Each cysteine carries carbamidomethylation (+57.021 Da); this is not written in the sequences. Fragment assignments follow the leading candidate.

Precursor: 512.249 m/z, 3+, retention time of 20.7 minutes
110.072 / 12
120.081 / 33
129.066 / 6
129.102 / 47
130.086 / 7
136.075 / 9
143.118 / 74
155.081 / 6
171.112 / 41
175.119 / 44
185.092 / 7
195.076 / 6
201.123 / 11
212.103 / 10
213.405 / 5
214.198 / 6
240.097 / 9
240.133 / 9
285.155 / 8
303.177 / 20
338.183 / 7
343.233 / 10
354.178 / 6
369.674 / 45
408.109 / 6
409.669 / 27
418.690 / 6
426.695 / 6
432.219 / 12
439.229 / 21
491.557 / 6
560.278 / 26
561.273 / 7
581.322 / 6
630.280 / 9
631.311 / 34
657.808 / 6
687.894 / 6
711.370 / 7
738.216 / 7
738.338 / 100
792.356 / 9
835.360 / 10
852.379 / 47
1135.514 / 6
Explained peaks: b2-H2O++ at 120.081 | y1 at 175.119 | b2-NH3 at 240.133 | y2 at 303.177 | b3-H2O at 354.178 | y3 at 432.219 | y4 at 560.278 | y5 at 631.311
Proposed peptide: QKDFEQQAQEQR (good, 90%)
PTMs: none
Calculated mass: 1533.7172 Da
Matched intensity: 23%
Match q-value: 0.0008
Protein: Putative eukaryotic initiation factor-3 subunit 10 (TGGT1_201680, S7WB14)
Position in protein: 808-819
Order not shown by the fragments: Q1-Q7

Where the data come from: Biological source: Toxoplasma gondii GT1. The digest was prepared with trypsin. MS/MS acquired on Q Exactive Plus.